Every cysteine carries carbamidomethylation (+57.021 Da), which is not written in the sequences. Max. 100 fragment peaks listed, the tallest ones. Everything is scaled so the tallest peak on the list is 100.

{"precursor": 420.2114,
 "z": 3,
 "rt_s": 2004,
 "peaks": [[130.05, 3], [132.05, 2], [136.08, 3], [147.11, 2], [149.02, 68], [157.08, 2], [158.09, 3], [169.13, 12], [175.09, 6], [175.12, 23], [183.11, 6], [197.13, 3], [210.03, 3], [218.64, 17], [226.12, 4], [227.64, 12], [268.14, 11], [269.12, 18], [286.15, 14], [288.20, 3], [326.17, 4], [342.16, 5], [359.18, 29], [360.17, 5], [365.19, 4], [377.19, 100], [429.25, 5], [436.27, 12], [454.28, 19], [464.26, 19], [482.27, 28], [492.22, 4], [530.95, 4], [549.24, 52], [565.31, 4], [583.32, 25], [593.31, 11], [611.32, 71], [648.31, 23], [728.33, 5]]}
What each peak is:
175.12  y1 +R
377.19  y2 +W[Oxidation]
492.22  y3 +D
549.24  y4 +G
648.31  y5 +V
286.15  b2 +ER
482.27  b4 +PV
611.32  b5 +E
158.09  y1-NH3
359.18  y2-H2O
360.17  y2-NH3
268.14  b2-H2O
269.12  b2-NH3
365.19  b3-H2O
464.26  b4-H2O
593.31  b5-H2O
454.28  a4
583.32  a5
169.13  PV-CO internal
197.13  PV internal
326.17  PVE internal
Rank 1: ERPVEVGDW[Oxidation]R
Est. probability: 90%
PTMs: oxidation on W9
Formula: C54H83N17O18
Calculated monoisotopic mass: 1257.6102 Da
Intensity explained: 74%
Protein match: Troponin I, slow skeletal muscle (Tnni1, Q9WUZ5)
Location: 153-162
Organism: Mus musculus
Precursor neutral mass: 1257.612 Da
Order not fixed by the main ion series: E1-R2, P3-V4

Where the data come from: The sample originates from Mus musculus. Laser microdissection of type I and II soleus fiber sarcoplasm; formic acid lysis, reduction/alkylation, tryptic digestion; ~200 ng peptides on UltiMate 3000 nano LC coupled to Q Exactive, label-free DDA; Mascot search, spectral counting. Sample details: material: soleus muscle fiber sarcoplasm, laser-microdissected; extract: tryptic digest. The protease here was trypsin. Instrument = Q Exactive.